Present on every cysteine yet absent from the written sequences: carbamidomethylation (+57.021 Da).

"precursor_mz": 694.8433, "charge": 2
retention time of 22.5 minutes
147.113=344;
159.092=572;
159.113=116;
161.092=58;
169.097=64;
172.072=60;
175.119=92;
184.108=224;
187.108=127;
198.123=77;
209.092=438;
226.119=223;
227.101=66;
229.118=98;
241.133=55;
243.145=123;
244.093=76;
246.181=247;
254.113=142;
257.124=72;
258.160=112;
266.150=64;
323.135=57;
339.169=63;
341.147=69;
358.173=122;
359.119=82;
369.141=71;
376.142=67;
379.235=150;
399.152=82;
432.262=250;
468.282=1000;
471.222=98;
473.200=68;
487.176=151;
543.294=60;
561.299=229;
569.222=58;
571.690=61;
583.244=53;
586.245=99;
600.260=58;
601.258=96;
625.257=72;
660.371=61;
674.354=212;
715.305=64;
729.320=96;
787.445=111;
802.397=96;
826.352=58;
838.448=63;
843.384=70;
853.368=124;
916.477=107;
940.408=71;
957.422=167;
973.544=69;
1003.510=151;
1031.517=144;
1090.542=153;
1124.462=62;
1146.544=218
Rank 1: NKDDQQVEWVK
Reliability: 0.99
Molecular formula: C60H93N17O21 | Monoisotopic mass: 1387.6732 Da | Intensity explained: 41% | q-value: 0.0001 | Protein: Adenylyl cyclase-associated protein (MMYC01_200102, A0A150ASL5) | Residues: 212-222 | Neutral mass: 1387.672 Da | Order not shown by the fragments: N1-K2
Assigned peaks:
147.113=344 = y1;
159.092=572 = Imm-W;
159.113=116 = n/a;
161.092=58 = n/a;
169.097=64 = n/a;
172.072=60 = n/a;
175.119=92 = n/a;
184.108=224 = n/a;
187.108=127 = n/a;
198.123=77 = n/a;
209.092=438 = n/a;
226.119=223 = b2-NH3;
227.101=66 = n/a;
229.118=98 = n/a;
241.133=55 = n/a;
243.145=123 = b2;
244.093=76 = n/a;
246.181=247 = y2;
254.113=142 = n/a;
257.124=72 = n/a;
258.160=112 = n/a;
266.150=64 = n/a;
323.135=57 = n/a;
339.169=63 = n/a;
341.147=69 = b3-NH3;
358.173=122 = b3;
359.119=82 = internal-DDQ;
369.141=71 = n/a;
376.142=67 = n/a;
379.235=150 = n/a;
399.152=82 = n/a;
432.262=250 = y3;
468.282=1000 = n/a;
471.222=98 = internal-DQQV;
473.200=68 = b4;
487.176=151 = internal-DDQQ;
543.294=60 = y4-H2O;
561.299=229 = y4;
569.222=58 = n/a;
571.690=61 = n/a;
583.244=53 = b5-H2O;
586.245=99 = n/a;
600.260=58 = n/a;
601.258=96 = b5;
625.257=72 = n/a;
660.371=61 = y5;
674.354=212 = n/a;
715.305=64 = n/a;
729.320=96 = b6;
787.445=111 = n/a;
802.397=96 = n/a;
826.352=58 = n/a;
838.448=63 = n/a;
843.384=70 = n/a;
853.368=124 = n/a;
916.477=107 = n/a;
940.408=71 = b8-NH3;
957.422=167 = b8;
973.544=69 = n/a;
1003.510=151 = n/a;
1031.517=144 = y8;
1090.542=153 = n/a;
1124.462=62 = n/a;
1146.544=218 = y9

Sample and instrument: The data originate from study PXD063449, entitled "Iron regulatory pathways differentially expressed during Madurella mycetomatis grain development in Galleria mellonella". The sample was sourced from Madurella mycetomatis. Recorded for this sample: strain: MM55; material: mycelia; treatment: iron limitation; time: 7 days; medium: iron-deplete yeast nitrogen base with glucose and glutamine, pH 6.5; extract: SDS lysate, FASP tryptic digest. Digestion enzyme: trypsin. Acquisition: HCD on Q Exactive.